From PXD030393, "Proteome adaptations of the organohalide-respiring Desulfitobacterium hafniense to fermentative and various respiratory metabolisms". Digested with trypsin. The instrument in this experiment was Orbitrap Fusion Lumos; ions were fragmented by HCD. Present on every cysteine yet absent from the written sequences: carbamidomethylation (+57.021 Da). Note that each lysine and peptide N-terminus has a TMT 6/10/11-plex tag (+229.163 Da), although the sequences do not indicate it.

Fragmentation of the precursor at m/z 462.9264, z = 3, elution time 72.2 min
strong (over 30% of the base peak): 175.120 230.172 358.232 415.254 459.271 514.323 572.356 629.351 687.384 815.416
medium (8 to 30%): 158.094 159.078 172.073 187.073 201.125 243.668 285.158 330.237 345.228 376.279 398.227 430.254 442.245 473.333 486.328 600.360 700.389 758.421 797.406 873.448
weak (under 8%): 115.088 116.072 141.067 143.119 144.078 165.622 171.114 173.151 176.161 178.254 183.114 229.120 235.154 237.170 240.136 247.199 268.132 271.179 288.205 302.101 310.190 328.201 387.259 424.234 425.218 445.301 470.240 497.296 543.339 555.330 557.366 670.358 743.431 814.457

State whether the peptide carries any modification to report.
No modification to report.

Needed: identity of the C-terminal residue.
R (arginine).

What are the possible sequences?
QGVDADINGLR, probability 0.99

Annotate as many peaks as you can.
175.12 y1
288.21 y2
345.23 y3
459.27 y4
572.36 y5
687.38 y6
758.42 y7
873.45 y8
358.23 b1
415.25 b2
514.32 b3
629.35 b4
700.39 b5
815.42 b6
158.09 y1-NH3
271.18 y2-NH3
328.20 y3-NH3
442.25 y4-NH3
555.33 y5-NH3
670.36 y6-NH3
398.23 b2-NH3
497.30 b3-NH3
797.41 b6-H2O
330.24 a1
387.26 a2
486.33 a3
143.12 GL-CO internal
144.08 NG-CO internal
159.08 DA-CO internal
171.11 GL internal
172.07 NG internal
187.07 DA internal
201.13 DI-CO internal
229.12 DI internal
285.16 ING internal
302.10 DAD internal
230.17 whole tag

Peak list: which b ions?
b1, b2, b3, b4, b5 and b6.

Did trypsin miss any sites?
Zero.